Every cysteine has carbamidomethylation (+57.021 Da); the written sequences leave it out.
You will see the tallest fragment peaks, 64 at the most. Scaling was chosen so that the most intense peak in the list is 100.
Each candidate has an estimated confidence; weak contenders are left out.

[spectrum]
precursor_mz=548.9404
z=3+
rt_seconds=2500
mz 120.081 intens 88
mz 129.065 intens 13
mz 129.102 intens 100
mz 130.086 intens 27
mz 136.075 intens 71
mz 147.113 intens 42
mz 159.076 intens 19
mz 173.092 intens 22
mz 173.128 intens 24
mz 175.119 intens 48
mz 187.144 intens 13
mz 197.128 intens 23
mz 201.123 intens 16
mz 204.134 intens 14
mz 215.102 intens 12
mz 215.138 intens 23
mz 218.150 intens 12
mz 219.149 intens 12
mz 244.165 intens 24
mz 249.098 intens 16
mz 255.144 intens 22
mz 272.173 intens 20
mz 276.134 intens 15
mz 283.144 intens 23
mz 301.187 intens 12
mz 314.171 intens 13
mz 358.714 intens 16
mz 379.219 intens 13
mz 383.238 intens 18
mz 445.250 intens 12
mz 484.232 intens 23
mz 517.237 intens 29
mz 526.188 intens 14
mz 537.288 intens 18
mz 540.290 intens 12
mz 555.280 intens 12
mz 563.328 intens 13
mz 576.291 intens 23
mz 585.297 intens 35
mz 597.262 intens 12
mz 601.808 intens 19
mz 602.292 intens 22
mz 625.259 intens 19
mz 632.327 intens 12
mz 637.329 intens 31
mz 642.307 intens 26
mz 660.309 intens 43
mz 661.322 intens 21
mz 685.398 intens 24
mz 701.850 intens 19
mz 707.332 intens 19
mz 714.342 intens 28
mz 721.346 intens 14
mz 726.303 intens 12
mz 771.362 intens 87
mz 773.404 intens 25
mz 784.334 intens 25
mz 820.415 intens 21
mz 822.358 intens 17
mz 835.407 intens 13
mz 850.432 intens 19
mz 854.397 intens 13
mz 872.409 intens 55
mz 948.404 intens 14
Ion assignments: 129.102 = y1-18 | 130.086 = y1-17 | 147.113 = y1 | 383.238 = y3 | 555.280 = b5-18 | 585.297 = y5 | 642.307 = b6-18 | 714.342 = y6 | 771.362 = y7 | 773.404 = b7 | 854.397 = y8-18 | 872.409 = y8
Call: KIDESSLTGESDHVK 99%
Chemical formula: C68H113N19O28
Calculated monoisotopic mass: 1643.8002 Da
Matched intensity: 30%
Backbone bonds with an ion: 6 of 14
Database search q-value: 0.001
Peptide ends: one end was not made by the enzyme
Order not fixed by the main ion series: K1-L7, S11-D12, H13-V14

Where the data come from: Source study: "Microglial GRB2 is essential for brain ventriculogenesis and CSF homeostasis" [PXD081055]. Sample organism: Mus musculus. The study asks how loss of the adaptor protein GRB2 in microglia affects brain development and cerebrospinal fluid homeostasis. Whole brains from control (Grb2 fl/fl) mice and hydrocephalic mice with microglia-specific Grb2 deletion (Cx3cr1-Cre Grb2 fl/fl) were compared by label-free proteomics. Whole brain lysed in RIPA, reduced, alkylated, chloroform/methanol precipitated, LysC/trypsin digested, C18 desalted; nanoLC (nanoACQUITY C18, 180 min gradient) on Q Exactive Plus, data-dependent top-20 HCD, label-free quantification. Sample details: material: whole brain; genotype: wild type (Grb2 fl/fl control). The protease used was trypsin. These are HCD spectra acquired on Q Exactive Plus.